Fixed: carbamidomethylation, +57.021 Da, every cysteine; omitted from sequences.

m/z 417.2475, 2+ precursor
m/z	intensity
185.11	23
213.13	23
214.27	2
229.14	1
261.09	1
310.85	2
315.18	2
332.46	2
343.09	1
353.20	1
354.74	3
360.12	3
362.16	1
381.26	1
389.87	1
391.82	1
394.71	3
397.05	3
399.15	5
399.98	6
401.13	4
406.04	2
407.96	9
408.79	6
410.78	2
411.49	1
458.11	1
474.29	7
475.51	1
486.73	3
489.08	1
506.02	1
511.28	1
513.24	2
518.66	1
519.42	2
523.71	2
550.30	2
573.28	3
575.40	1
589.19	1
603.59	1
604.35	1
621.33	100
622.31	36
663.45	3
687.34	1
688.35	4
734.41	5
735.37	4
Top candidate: VLFNVNK (prob. 99%)
Mass error: -0.3 ppm
Matched intensity: 67%
Backbone bonds with an ion: 3 of 6
Protein match: F-ATPase gamma subunit (KP509_22G059100, A0A8T2S5K9)
Location: 111-117
Species: Ceratopteris richardii
Neutral mass: 832.480 Da
Residues the ladder does not order: F3-V5, N6-K7
Fragment assignments:
621.33	y5
622.31	y5 13C
185.11	a2
213.13	b2
407.96	prec-H2O^2
734.41	y6
573.28	b5

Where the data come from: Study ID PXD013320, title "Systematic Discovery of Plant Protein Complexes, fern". Origin (species): Ceratopteris richardii. Recorded for this sample: run type: fraction series; material: frond extract; extract: native extract, size exclusion chromatography. Proteins were digested with trypsin. The instrument was Orbitrap Fusion. Fragment masses are of low resolution, good to about 0.5 m/z.